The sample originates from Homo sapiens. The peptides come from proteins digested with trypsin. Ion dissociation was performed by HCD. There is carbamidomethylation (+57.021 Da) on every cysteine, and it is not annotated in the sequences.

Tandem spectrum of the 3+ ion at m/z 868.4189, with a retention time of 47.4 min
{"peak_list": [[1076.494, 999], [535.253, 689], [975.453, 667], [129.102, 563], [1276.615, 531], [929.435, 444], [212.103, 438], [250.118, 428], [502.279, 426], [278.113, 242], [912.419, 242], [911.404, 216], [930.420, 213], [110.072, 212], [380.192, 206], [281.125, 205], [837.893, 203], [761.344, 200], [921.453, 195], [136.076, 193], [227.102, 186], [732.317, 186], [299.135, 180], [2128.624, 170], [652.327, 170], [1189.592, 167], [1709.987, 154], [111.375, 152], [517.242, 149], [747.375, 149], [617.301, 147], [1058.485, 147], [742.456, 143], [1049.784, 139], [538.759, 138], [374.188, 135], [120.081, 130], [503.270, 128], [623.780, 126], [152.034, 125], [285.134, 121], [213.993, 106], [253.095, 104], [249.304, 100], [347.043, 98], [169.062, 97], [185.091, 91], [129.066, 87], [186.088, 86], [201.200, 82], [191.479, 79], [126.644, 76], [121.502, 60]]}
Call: NYKEPEPAPNSVSITGSVDDHFAK as its M+1 isotope - 90%
Modifications: none; Elemental formula: C114H172N30O40; Bonds covered: 11 of 23; Source protein: Transcription cofactor vestigial-like protein 4 (VGLL4, Q14135); Protein positions: 220-243; Taxon: Homo sapiens; Order not fixed by the main ion series: N1-Y2, K3-E4, P5-E6, P7-A8, P9-V12, G16-V18, H21-K24
Fragment ions: {"1076.494": "y10", "535.253": "b4", "975.453": "y9", "129.102": "y1-H2O", "1276.615": "y12", "929.435": "b8", "212.103": "PN internal", "250.118": "a2", "502.279": "y4", "278.113": "b2", "912.419": "b8-NH3", "110.072": "imm H", "380.192": "PAPN internal", "281.125": "PNS-H2O internal", "761.344": "b6", "921.453": "y18(2+)", "136.076": "imm Y", "227.102": "EP internal", "732.317": "y6", "299.135": "PNS internal", "1189.592": "y11", "517.242": "b4-H2O", "617.301": "y5", "1058.485": "y10-H2O", "538.759": "y10(2+)", "120.081": "imm F", "285.134": "HF internal"}